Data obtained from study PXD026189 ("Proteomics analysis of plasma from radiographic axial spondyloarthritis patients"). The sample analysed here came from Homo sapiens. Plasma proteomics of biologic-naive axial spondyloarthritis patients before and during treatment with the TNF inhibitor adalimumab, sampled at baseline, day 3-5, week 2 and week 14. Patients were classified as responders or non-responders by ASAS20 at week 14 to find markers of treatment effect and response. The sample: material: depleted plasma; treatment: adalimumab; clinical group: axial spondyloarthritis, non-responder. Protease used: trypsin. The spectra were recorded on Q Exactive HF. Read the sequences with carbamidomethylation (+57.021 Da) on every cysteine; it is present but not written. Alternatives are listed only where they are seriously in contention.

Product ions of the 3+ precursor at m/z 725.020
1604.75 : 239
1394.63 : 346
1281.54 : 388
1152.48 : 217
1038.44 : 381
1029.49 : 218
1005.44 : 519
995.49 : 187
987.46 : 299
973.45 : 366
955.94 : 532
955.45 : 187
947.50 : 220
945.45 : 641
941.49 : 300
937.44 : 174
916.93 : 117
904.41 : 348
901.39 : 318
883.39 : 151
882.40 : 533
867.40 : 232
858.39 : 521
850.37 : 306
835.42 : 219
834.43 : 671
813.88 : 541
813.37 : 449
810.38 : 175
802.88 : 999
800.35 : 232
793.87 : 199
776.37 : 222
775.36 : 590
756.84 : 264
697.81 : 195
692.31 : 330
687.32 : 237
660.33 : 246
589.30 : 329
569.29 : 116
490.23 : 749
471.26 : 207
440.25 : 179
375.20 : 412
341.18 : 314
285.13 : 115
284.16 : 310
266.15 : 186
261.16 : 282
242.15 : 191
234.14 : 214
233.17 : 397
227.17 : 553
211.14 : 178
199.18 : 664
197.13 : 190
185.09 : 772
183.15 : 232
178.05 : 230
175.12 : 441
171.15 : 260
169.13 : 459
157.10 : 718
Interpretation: SPVGVQ[+0.9840]PILNEHTFCAGMSK - 99%
Modifications: deamidation on Q6
Intensity explained: 38%
Bond coverage: 11 of 19
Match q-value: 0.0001
Source protein: Haptoglobin (HP, P00738)
Location: 326-345
Neutral mass: 2172.038 Da
Order not shown by the fragments: S1-P2, P7-I8, N10-E11, F14-M18, S19-K20
Interpreted peaks: y2+ (234.14), y7+ (800.35), y8+ (901.39), y9+ (1038.44), y11+ (1281.54), y12+ (1394.63), y12++ (697.81), y14+ (1604.75), y14++ (802.88), y15++ (867.40), y16++ (916.93), y17++ (945.45), b2+ (185.09), b3+ (284.16), b4+ (341.18), b5+ (440.25), b6+ (569.29), y8-H2O+ (883.39), y14-H2O++ (793.87), y15-H2O++ (858.39), b3-H2O+ (266.15), b19-NH3++ (1005.44), a2+ (157.10)